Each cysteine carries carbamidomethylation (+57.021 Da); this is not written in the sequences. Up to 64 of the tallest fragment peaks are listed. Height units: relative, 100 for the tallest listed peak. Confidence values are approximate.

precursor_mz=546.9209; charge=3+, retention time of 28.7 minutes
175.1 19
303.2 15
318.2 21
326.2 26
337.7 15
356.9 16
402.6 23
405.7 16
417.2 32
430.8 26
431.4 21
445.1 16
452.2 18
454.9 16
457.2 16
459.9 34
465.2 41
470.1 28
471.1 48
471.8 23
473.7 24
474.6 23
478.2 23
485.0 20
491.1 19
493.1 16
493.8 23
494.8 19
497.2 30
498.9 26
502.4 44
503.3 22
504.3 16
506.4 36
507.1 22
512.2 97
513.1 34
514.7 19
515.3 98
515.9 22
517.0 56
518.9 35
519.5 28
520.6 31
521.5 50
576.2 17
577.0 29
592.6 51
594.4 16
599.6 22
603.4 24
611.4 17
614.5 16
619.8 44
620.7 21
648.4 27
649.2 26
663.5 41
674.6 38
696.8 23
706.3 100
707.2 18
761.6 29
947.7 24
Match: EVDGSKYWEQNQR [0.99]
Modified residues: none; Precursor mass error: -1.5 ppm; Intensity explained: 27%; Precursor neutral mass: 1637.741 Da
Ions assigned:
y1 175.1
y2 303.2
y5++ 337.7
y3 417.2
y6++ 430.8
b5-H2O 470.1
y11+++ 471.1
y7++ 512.2
y8++ 576.2
y9++ 619.8
y10++ 648.4
y5 674.6
y11++ 706.3

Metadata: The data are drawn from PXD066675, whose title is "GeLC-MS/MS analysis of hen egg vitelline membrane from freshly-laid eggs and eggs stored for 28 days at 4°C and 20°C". Sample source (organism): Gallus gallus. Conditions of this sample: strain: Lohmann Tradition laying hens; material: egg vitelline membrane; time: 0 days (freshly laid); treatment: none (freshly laid). The peptides result from digestion with trypsin. Recorded on LTQ Orbitrap Velos. Low-resolution MS/MS; allow 0.5 m/z on fragment masses.